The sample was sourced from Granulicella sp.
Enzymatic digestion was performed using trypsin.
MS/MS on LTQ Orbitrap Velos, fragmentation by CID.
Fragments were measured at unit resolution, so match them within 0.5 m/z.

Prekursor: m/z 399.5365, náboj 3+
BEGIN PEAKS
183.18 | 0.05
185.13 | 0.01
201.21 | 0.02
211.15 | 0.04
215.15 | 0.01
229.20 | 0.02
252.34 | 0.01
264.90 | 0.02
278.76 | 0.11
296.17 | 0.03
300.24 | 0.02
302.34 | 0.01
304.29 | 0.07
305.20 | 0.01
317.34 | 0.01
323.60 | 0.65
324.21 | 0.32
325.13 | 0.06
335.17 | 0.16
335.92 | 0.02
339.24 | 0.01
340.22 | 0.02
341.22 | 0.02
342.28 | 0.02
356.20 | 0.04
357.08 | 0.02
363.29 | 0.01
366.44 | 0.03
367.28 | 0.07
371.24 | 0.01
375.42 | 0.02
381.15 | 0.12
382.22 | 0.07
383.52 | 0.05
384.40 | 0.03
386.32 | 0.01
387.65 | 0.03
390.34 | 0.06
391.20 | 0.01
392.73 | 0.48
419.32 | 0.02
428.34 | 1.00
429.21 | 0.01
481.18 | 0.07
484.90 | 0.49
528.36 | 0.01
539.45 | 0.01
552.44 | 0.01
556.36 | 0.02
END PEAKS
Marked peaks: 211.15 is b2-H2O, 229.20 is b2, 278.76 is y4^2+, 304.29 is y2, 323.60 is y8^3+, 324.21 is b3-H2O, 335.17 is y5^2+, 381.15 is b7-H2O^2+ or b7-NH3^2+, 392.73 is y6^2+, 428.34 is y7^2+, 484.90 is y8^2+, 556.36 is y4
Rank 1: EVLADLHDER
Estimated confidence: confident
Lower-ranked matches: none close
Mods: none | Precursor error: +3.6 ppm | Intensity explained: 78% | Neutral mass: 1195.588 Da | Order taken from the database: E1-V2, H7-D8, E9-R10